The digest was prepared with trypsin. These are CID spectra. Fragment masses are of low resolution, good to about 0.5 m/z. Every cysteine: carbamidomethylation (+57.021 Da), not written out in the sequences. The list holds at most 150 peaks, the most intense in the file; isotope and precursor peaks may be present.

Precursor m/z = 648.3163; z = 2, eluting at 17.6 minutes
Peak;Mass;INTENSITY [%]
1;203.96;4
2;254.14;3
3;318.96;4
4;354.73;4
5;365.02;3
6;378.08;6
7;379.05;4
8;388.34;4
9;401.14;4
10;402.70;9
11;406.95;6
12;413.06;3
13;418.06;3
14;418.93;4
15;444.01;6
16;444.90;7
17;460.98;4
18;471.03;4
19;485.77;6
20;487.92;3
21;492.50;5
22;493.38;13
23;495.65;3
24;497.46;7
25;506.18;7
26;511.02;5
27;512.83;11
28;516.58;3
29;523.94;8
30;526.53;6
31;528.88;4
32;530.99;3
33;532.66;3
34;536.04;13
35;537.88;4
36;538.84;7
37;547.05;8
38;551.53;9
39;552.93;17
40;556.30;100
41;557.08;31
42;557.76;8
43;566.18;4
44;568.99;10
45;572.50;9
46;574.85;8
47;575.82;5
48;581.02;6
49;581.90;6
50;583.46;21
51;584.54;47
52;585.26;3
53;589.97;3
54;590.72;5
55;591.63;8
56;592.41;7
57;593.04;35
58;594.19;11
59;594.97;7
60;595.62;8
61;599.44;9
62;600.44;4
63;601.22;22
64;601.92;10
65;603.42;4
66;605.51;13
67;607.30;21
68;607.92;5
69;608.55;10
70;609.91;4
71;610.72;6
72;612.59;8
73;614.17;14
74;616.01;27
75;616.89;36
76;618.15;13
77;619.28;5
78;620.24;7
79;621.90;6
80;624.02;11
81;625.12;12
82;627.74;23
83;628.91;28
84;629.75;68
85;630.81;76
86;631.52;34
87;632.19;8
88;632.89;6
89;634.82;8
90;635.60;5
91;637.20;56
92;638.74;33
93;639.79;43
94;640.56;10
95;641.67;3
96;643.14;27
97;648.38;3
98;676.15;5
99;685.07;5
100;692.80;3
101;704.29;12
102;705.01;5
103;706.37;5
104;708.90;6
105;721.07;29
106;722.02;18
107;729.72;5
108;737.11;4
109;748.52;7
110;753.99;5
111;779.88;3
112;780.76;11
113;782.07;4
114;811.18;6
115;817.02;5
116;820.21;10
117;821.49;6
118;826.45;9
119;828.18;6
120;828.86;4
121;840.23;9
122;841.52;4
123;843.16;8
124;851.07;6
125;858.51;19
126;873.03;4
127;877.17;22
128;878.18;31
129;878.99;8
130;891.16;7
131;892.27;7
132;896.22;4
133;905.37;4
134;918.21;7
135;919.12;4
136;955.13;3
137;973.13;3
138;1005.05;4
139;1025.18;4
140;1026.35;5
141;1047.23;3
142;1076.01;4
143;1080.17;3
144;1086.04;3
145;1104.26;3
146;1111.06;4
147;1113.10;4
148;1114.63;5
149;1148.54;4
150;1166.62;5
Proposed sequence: LASM(+15.99)GVQSGASSGK
Confidence in the match: 99%
Modifications: oxidation on M4 | Calculated monoisotopic mass: 1294.6187 Da | Precursor mass error: -0.5 ppm | Neutral mass: 1294.618 Da | Residues whose order the peaks leave open: G9-A10, G13-K14
Peak identities:
| m/z | ion |
|---|---|
| 203.96 | y2 |
| 378.08 | y4 |
| 418.93 | b4 |
| 506.18 | y6 |
| 512.83 | y11++ |
| 547.05 | a6 |
| 556.30 | y12++ |
| 591.63 | y13++ |
| 593.04 | y7 |
| 594.19 | y7 13C |
| 721.07 | y8 |
| 820.21 | y9 |
| 877.17 | y10 |
| 918.21 | b10 |
| 919.12 | b10 13C |